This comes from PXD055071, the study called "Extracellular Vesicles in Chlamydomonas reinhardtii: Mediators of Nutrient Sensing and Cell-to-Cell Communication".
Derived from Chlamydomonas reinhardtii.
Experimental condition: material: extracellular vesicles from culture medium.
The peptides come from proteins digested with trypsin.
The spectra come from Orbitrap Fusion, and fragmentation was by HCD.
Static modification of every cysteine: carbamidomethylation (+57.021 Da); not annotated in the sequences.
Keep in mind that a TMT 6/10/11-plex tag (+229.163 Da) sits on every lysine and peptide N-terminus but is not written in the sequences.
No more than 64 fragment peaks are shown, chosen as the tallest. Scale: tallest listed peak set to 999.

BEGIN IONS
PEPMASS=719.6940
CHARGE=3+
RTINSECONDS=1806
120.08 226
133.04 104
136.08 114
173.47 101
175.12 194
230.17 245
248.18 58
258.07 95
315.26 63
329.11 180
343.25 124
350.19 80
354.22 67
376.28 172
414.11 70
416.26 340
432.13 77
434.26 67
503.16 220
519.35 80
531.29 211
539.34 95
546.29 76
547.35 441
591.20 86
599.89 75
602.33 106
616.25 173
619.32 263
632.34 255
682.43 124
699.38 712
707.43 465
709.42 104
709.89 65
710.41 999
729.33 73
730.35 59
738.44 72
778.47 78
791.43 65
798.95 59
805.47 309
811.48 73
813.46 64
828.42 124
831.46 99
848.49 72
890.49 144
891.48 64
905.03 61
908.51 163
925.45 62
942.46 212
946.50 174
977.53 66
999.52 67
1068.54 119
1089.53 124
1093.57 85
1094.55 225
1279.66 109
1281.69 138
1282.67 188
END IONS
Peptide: FGLYPTCFNEPAN[Deamidated]QLR
Confidence: near certain, 98%
Modifications: deamidation on N13
Precursor mass error: +1.8 ppm
Intensity explained: 48%
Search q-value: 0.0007
Protein: Chitin-binding type-4 domain-containing protein (CHLRE_06g273100v5, A0A2K3DNH4)
Observed mass: 2156.060 Da
Residues the ladder does not order: F1-G2, P5-T6, Q14-L15
Fragment ions: 120.08 Imm-F; 133.04 Imm-C(cam); 136.08 Imm-Y; 175.12 y1; 230.17 intact tag; 350.19 y6 2+; 416.26 y3; 434.26 b2; 519.35 a3; 531.29 y4; 547.35 b3; 602.33 y5; 699.38 y6; 710.41 b4; 828.42 y7; 890.49 b6-H2O; 908.51 b6; 925.45 y8-NH3; 942.46 y8; 1068.54 b7; 1089.53 y9